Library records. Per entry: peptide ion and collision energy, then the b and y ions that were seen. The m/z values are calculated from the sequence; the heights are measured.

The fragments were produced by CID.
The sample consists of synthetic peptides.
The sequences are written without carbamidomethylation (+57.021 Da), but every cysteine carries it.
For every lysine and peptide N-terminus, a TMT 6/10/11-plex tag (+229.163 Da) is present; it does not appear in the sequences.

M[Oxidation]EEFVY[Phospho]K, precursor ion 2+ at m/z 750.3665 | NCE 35
506.2482,1 [b2]
619.3054,1 [y2]
635.2908,2 [b3]
718.3738,100 [y3]
865.4422,3 [y4]

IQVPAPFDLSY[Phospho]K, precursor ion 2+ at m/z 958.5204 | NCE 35
343.2543,24 [b1]
376.2757,23 [y1]
471.3128,57 [b2]
541.2621,6 [y6(2+)]
570.3813,65 [b3]
589.7885,6 [y7(2+)]
619.3054,13 [y2]
625.3070,1 [y8(2+)]
667.4340,6 [b4]
673.8334,5 [y9(2+)]
706.3374,12 [y3]
723.3676,2 [y10(2+)]
738.4711,29 [b5]
787.3969,6 [y11(2+)]
819.4215,53 [y4]
835.5239,5 [b6]
934.4484,51 [y5]
982.5923,6 [b7]
1081.5168,7 [y6]
1097.6193,46 [b8]
1178.5696,42 [y7]
1210.7034,7 [b9]
1249.6067,17 [y8]
1297.7354,8 [b10]
1346.6595,100 [y9]
1445.7279,13 [y10]
1540.7650,7 [b11]
1573.7865,1 [y11]

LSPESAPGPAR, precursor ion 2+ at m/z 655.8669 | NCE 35
343.2543,52 [b1]
400.2303,5 [y4]
430.2863,63 [b2]
497.2831,37 [y5]
527.3391,2 [b3]
568.3202,8 [y6]
743.4137,17 [b5]
784.3948,4 [y8]
814.4508,62 [b6]
881.4476,90 [y9]
911.5035,2 [b7]
968.4796,1 [y10]
968.5250,100 [b8]
1136.6149,11 [b10]

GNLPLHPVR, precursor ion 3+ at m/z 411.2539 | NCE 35
175.1190,9 [y1]
186.1237,1 [y3(2+)]
254.6532,29 [y4(2+)]
274.1874,2 [y2]
359.7216,15 [y6(2+)]
371.2401,100 [y3]
401.2346,10 [b2]
431.2608,27 [b6(2+)]
473.2851,2 [y8(2+)]
508.2990,40 [y4]
514.3187,55 [b3]
529.3214,2 [b8(2+)]
611.3714,1 [b4]
621.3831,9 [y5]
718.4359,6 [y6]
724.4555,57 [b5]

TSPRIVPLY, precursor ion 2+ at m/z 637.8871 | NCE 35
182.0812,1 [y1]
295.1652,11 [y2]
331.2179,12 [b1]
336.2055,44 [b4(2+)]
392.2180,53 [y3]
392.7476,22 [b5(2+)]
418.2499,19 [b2]
429.2658,4 [y7(2+)]
442.2818,36 [b6(2+)]
490.8082,56 [b7(2+)]
491.2864,33 [y4]
515.3027,5 [b3]
547.3502,100 [b8(2+)]
604.3705,2 [y5]
671.4038,9 [b4]
784.4879,11 [b5]
857.5244,20 [y7]
883.5563,49 [b6]
944.5564,30 [y8]
980.6090,2 [b7]
1093.6931,11 [b8]

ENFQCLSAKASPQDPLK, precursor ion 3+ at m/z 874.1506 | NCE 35
359.2128,3 [b1]
376.2757,16 [y1]
473.2557,3 [b2]
489.3598,3 [y2]
586.4125,100 [y3]
620.3242,3 [b3]
701.4395,3 [y4]
721.4426,4 [y9(2+)]
748.3827,4 [b4]
756.9611,3 [y10(2+)]
768.9159,12 [b9(2+)]
800.4772,4 [y11(2+)]
804.4344,16 [b10(2+)]
847.9504,22 [b11(2+)]
857.0192,3 [y12(2+)]
908.4134,3 [b5]
926.5508,18 [y6]
937.0345,3 [y13(2+)]
960.5061,3 [b13(2+)]
1001.0638,1 [y14(2+)]
1013.5829,7 [y7]
1018.0196,82 [b14(2+)]
1021.4974,3 [b6]
1074.5980,1 [y15(2+)]
1084.6200,4 [y8]
1108.5294,3 [b7]
1123.0880,3 [b16(2+)]
1131.6195,6 [y16(2+)]
1179.5665,3 [b8]

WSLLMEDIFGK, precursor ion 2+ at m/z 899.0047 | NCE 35
376.2757,13 [y1]
416.2495,24 [b1]
433.2972,30 [y2]
503.2816,30 [b2]
580.3656,43 [y3]
616.3656,48 [b3]
693.4497,100 [y4]
729.4497,61 [b4]
808.4766,37 [y5]
860.4902,28 [b5]
937.5192,31 [y6]
989.5328,31 [b6]
1068.5597,62 [y7]
1104.5597,100 [b7]
1181.6438,48 [y8]
1217.6438,28 [b8]
1294.7278,18 [y9]
1364.7122,23 [b9]
1381.7599,41 [y10]
1421.7336,8 [b10]

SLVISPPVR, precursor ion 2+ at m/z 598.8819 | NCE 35
175.1190,9 [y1]
317.2022,23 [b1]
371.2401,2 [y3]
430.2863,44 [b2]
468.2929,35 [y4]
529.3547,70 [b3]
555.3250,36 [y5]
642.4388,48 [b4]
668.4090,54 [y6]
729.4708,100 [b5]
767.4774,42 [y7]
826.5236,2 [b6]
880.5615,29 [y8]
923.5764,1 [b7]
1022.6448,27 [b8]

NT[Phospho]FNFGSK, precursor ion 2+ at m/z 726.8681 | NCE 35
344.2131,6 [b1]
376.2757,6 [y1]
463.3078,4 [y2]
520.3292,14 [y3]
525.2272,15 [b2]
667.3976,14 [y4]
672.2955,2 [b3]
781.4406,19 [y5]
786.3385,9 [b4]
928.5090,100 [y6]
933.4069,7 [b5]
990.4283,2 [b6]

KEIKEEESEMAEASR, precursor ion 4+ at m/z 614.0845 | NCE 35
175.1190,3 [y1]
262.1510,3 [y2]
294.2177,6 [b1(2+)]
333.1881,21 [y3]
358.7390,20 [b2(2+)]
396.2757,7 [b4(3+)]
415.2810,8 [b3(2+)]
439.2899,31 [b5(3+)]
462.2307,11 [y4]
482.3041,46 [b6(3+)]
525.3184,61 [b7(3+)]
533.2678,23 [y5]
542.2610,1 [y12(3+)]
554.3290,21 [b8(3+)]
569.7377,1 [y10(2+)]
579.9557,7 [y13(3+)]
587.4281,25 [b1]
593.9100,10 [b4(2+)]
597.3432,59 [b9(3+)]
641.0234,68 [b10(3+)]
658.4313,7 [b5(2+)]
664.3083,51 [y6]
664.7024,39 [b11(3+)]
707.7166,100 [b12(3+)]
716.4707,4 [b2]
722.9526,8 [b6(2+)]
731.3956,35 [b13(3+)]
760.4063,54 [b14(3+)]
787.4739,8 [b7(2+)]
793.3509,7 [y7]
812.8879,14 [y12(2+)]
830.9899,6 [b8(2+)]
869.4299,11 [y13(2+)]
880.3829,17 [y8]
895.5112,32 [b9(2+)]
933.9512,8 [y14(2+)]
961.0314,10 [b10(2+)]
996.5500,11 [b11(2+)]
1009.4255,8 [y9]
1061.0713,8 [b12(2+)]
1138.4681,6 [y10]
1140.1058,1 [b14(2+)]
1267.5107,3 [y11]

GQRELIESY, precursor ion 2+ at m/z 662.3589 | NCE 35
269.1132,7 [y2]
287.1917,2 [b1]
350.7006,13 [b4(2+)]
398.1558,1 [y3]
407.2426,11 [b5(2+)]
415.2502,4 [b2]
455.2375,1 [y7(2+)]
463.7847,23 [b6(2+)]
519.2667,1 [y8(2+)]
528.3060,100 [b7(2+)]
571.3514,52 [b3]
624.3239,2 [y5]
700.3940,4 [b4]
753.3665,1 [y6]
813.4780,7 [b5]
909.4677,16 [y7]
926.5621,13 [b6]
1037.5262,2 [y8]
1055.6046,11 [b7]
1142.6367,2 [b8]